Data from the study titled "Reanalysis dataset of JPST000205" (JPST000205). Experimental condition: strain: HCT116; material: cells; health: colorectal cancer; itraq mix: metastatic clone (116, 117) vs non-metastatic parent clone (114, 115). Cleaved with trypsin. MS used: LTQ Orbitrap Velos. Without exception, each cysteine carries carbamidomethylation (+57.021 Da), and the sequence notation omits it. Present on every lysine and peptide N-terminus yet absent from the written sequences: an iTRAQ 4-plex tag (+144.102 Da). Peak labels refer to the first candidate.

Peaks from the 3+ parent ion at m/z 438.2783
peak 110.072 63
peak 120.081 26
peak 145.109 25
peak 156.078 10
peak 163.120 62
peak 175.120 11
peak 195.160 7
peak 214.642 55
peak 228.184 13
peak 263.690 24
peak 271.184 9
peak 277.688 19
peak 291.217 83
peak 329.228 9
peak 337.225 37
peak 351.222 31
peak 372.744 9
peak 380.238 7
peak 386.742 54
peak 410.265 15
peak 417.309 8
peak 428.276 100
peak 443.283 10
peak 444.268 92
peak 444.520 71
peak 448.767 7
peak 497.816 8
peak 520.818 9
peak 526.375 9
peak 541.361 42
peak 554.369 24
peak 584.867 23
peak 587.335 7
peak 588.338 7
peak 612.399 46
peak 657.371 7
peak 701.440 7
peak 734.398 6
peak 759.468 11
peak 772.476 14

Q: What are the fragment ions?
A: 291.217 y1 +K, 428.276 y2 +H, 214.642 y2^2, 541.361 y3 +L, 271.184 y3^2, 612.399 y4 +A, 759.468 y5 +F, 380.238 y5^2, 448.767 y6^2 +H, 417.309 b1 +K, 554.369 b2 +H, 277.688 b2^2, 701.440 b3 +F, 351.222 b3^2, 772.476 b4 +A, 386.742 b4^2, 443.283 b5^2 +L, 410.265 y2-18, 526.375 a2, 110.072 H immonium, 120.081 F immonium, 145.109 cleaved tag

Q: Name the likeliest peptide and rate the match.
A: KHFALHK
Assignment confidence: 99%